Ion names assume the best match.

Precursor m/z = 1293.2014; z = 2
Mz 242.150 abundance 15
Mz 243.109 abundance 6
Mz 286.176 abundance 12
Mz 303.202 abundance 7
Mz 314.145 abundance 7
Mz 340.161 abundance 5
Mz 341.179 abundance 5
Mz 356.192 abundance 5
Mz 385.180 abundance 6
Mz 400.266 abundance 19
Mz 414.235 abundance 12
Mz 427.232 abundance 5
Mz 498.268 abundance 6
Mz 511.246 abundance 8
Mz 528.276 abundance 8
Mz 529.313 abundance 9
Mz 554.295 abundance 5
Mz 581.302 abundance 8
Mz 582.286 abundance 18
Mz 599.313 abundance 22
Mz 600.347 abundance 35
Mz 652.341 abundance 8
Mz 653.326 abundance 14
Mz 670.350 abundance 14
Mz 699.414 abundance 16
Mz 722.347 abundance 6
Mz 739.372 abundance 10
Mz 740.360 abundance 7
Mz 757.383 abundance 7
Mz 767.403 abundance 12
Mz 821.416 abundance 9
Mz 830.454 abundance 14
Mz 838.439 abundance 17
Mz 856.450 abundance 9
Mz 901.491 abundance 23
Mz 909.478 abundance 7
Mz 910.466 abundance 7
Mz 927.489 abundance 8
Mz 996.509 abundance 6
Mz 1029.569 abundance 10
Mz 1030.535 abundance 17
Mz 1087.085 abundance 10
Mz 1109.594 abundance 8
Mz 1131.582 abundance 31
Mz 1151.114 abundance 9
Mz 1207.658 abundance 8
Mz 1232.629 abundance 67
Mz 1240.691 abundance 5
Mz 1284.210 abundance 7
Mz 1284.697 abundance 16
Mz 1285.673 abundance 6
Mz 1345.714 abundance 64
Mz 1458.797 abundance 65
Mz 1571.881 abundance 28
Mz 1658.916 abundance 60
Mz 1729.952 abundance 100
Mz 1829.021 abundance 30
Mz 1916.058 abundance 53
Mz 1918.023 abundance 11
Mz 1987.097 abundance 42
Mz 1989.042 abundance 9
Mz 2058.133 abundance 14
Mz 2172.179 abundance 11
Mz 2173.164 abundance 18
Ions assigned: y3 +RPK 400.266 | y4 +E 529.313 | y5 +A 600.347 | y6 +V 699.414 | y7 +M 830.454 | y8 +A 901.491 | y9 +E 1030.535 | y10 +T 1131.582 | y11 +T 1232.629 | y12 +L 1345.714 | y13 +L 1458.797 | y14 +L 1571.881 | y15 +S 1658.916 | y16 +A 1729.952 | y17 +V 1829.021 | y18 +S 1916.058 | y19 +A 1987.097 | y20 +A 2058.133 | y20^2 1029.569 | y21 +N 2172.179 | b3 +TAL 286.176 | b4 +Q 414.235 | b5 +N 528.276 | b6 +A 599.313 | b7 +A 670.350 | b8 +S 757.383 | b9 +V 856.450 | b10 +A 927.489 | b13 +SLL 1240.691 | b5-NH3 511.246 | b6-H2O 581.302 | b6-NH3 582.286 | b7-H2O 652.341 | b7-NH3 653.326 | b8-H2O 739.372 | b8-NH3 740.360 | b9-H2O 838.439 | b10-H2O 909.478 | b10-NH3 910.466 | b11-H2O 996.509 | b12-H2O 1109.594 | precursor-NH3^2 1284.697 | internal LQ 242.150 | internal QN 243.109 | internal QNA 314.145 | internal LQN 356.192 | internal QNAA 385.180 | internal ALQN 427.232
Proposed peptide: TALQNAASVASLLLTTEAMVAERPK
Confidence in the match: near certain
Mods: none
Elemental formula: C111H193N31O37S
Precursor error: -0.5 ppm
Intensity explained: 88%
From protein: Chaperonin GroEL 1 (groEL1, Q1D3Y5)
Protein positions: 501-525
Protein's organism: Myxococcus xanthus

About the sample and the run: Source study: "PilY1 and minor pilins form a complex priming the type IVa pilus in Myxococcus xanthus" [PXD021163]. The sample was sourced from Myxococcus xanthus DK 1622. Recorded for this sample: strain: DK1622 derivative. Digested with trypsin. Recorded on Q Exactive.